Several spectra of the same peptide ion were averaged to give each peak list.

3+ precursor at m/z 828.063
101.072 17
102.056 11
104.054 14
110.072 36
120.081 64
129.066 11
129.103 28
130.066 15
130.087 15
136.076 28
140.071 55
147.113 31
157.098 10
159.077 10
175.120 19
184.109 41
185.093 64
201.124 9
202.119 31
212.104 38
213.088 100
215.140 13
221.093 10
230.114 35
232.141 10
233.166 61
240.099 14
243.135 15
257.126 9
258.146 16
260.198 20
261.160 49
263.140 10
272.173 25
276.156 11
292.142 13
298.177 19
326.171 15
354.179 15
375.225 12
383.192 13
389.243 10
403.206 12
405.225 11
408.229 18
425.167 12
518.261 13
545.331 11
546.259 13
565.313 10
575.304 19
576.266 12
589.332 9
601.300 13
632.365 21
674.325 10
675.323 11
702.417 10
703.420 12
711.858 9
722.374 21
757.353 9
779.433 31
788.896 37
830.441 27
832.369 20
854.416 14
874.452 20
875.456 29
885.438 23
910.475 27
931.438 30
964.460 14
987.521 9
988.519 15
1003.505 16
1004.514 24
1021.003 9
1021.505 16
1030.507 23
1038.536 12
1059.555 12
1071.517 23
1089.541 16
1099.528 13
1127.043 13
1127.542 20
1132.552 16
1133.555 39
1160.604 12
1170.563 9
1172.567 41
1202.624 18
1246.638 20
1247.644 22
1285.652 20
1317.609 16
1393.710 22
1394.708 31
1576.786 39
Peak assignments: 101.072 -> a1, 102.056 -> E immonium, 104.054 -> M immonium, 110.072 -> H immonium, 120.081 -> F immonium, 129.103 -> y1-H2O, 130.087 -> y1-NH3, 136.076 -> Y immonium, 147.113 -> y1, 202.119 -> a2, 212.104 -> b2-H2O, 213.088 -> b2-NH3, 230.114 -> b2, 260.198 -> y2, 292.142 -> int PGH, 326.171 -> int PDI, 383.192 -> int PDIG, 389.243 -> y3, 405.225 -> int PGHL, 425.167 -> b4-NH3, 546.259 -> int PDIGY, 575.304 -> y5, 711.858 -> y11²⁺, 722.374 -> y6, 757.353 -> b7-H2O, 788.896 -> y13²⁺, 854.416 -> y14²⁺, 885.438 -> y7, 964.460 -> y16²⁺, 1021.003 -> y17²⁺, 1021.505 -> y17²⁺ iso1, 1071.517 -> y8, 1127.043 -> y19²⁺, 1127.542 -> y19²⁺ iso1, 1172.567 -> y9, 1285.652 -> y10, 1576.786 -> y13
ID: QTPDIGYMPGHLTWYFGEELK
Probability: 99%
Not ruled out: none found
Mods: none | Molecular formula: C116H164N26O33S | Explained intensity: 42% | Backbone bonds with an ion: 15 of 20 | Residues the ladder does not order: Q1-T2, P3-D4, G6-Y7, P9-G10, G17-E18

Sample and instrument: The sample was taken from Escherichia coli. The fragments were produced by HCD.